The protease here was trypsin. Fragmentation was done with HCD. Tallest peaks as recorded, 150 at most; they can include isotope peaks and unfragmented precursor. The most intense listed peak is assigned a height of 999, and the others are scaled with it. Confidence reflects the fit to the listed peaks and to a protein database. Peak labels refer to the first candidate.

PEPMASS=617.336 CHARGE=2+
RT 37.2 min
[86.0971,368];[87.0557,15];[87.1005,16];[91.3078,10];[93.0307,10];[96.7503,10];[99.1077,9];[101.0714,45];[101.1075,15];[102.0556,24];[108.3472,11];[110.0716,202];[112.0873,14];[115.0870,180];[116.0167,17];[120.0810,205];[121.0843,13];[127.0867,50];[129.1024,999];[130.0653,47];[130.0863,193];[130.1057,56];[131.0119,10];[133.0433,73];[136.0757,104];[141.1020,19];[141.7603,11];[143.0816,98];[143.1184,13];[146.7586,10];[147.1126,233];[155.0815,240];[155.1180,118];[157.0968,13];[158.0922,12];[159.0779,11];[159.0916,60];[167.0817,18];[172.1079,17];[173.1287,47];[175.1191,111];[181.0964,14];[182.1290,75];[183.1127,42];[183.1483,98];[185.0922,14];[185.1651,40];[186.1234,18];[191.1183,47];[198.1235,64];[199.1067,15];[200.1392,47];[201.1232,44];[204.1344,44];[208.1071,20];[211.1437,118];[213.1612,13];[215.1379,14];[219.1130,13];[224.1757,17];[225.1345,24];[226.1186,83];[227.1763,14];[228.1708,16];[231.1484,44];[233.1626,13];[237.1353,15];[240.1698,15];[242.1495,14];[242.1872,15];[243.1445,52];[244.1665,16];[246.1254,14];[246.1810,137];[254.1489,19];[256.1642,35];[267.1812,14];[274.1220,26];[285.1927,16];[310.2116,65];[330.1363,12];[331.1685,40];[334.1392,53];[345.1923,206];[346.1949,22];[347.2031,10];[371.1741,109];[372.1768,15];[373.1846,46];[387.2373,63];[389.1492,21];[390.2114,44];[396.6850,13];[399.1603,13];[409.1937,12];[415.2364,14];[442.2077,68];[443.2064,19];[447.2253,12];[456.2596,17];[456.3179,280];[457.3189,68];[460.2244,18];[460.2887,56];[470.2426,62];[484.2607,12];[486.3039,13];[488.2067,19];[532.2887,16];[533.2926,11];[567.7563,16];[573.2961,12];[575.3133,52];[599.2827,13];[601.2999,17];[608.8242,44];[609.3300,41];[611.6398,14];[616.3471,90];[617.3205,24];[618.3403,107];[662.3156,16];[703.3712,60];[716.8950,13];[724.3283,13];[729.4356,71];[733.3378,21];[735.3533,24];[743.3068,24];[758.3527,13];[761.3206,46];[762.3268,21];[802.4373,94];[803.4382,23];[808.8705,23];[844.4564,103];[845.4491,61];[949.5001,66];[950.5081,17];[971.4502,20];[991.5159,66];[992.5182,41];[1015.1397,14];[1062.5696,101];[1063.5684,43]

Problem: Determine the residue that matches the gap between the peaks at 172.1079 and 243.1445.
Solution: gap=71.0366; residue=alanine (A); residue mass=71.0371

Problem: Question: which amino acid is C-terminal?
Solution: K (lysine).

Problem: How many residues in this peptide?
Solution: It contains 10 residues.

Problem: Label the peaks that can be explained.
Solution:
147.1126: y1 +K
246.1810: y2 +V
456.3179: y4 +PL
729.4356: y6 +IC[+57.0215]
844.4564: y7 +D
991.5159: y8 +F
1062.5696: y9 +A
172.1079: b1 +[+43.0058]-K
243.1445: b2 +A
390.2114: b3 +F
129.1024: y1-H2O
130.0863: y1-NH3
228.1708: y2-H2O
225.1345: b2-H2O
226.1186: b2-NH3
373.1846: b3-NH3
488.2067: b4-NH3
601.2999: b5-NH3
761.3206: b6-NH3
971.4502: b8-NH3
608.8242: p-NH3++
310.2116: internal PLV
334.1392: internal AFD
371.1741: internal IC[+57.0215]P
389.1492: internal DIC[+57.0215]
447.2253: internal AFDI
470.2426: internal C[+57.0215]PLV
484.2607: internal IC[+57.0215]PL
86.0971: imm L/I
101.1075: imm K
120.0810: imm F
133.0433: imm C(cam)
87.1005: imm L/I isotope
121.0843: imm F isotope
130.1057: y1-H2O isotope
372.1768: internal IC[+57.0215]P isotope
457.3189: y4 isotope
609.3300: p-NH3++ isotope
762.3268: b6-NH3 isotope
992.5182: y8 isotope
1063.5684: y9 isotope

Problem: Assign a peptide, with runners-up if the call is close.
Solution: [+43.0058]-KAFDIC[+57.0215]PLVK (firm)

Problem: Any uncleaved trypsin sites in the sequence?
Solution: Number missed: 1, directly after K1.